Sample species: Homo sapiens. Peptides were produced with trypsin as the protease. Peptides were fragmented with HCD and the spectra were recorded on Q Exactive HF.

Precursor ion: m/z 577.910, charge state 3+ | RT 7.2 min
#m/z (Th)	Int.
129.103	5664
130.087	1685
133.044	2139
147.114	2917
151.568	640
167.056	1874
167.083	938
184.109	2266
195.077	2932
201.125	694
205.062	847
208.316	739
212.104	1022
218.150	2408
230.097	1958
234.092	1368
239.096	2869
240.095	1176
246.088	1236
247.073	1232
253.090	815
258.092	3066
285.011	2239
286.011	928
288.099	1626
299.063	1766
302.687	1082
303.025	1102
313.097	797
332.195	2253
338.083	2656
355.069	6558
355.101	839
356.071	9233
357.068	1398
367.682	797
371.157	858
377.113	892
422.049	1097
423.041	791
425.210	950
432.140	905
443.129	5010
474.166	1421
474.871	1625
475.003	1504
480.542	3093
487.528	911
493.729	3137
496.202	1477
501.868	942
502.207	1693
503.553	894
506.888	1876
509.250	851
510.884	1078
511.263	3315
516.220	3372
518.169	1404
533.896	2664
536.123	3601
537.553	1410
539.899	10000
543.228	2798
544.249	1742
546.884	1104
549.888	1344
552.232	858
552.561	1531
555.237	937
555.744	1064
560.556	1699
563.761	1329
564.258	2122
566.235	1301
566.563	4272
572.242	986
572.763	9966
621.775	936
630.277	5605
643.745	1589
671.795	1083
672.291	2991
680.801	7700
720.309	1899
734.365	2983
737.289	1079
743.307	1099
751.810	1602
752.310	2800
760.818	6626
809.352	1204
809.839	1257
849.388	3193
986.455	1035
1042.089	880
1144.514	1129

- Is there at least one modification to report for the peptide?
  Yes, it is modified: carbamidomethylation on C3 and carbamidomethylation on C10.

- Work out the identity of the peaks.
  147.114	y1
218.150	y2
332.195	y3
734.365	y6
367.682	y6(2+)
849.388	y7
986.455	y8
493.729	y8(2+)
544.249	y9(2+)
1144.514	y10
572.763	y10(2+)
630.277	y11(2+)
680.801	y12(2+)
760.818	y13(2+)
809.352	y14(2+)
539.899	y14(3+)
212.104	b2
129.103	y1-H2O
130.087	y1-NH3
201.125	y2-NH3
563.761	y10-H2O(2+)
671.795	y12-H2O(2+)
672.291	y12-NH3(2+)
751.810	y13-H2O(2+)
752.310	y13-NH3(2+)
195.077	b2-NH3
184.109	a2
572.242	p-NH3(3+)
377.113	internal-C[+57.0215]TD
474.166	internal-PC[+57.0215]TD
133.044	immonium C(cam)

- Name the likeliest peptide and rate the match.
  NPC[+57.0215]TDGTHDC[+57.0215]NKNAK
Conf.: very high, 99%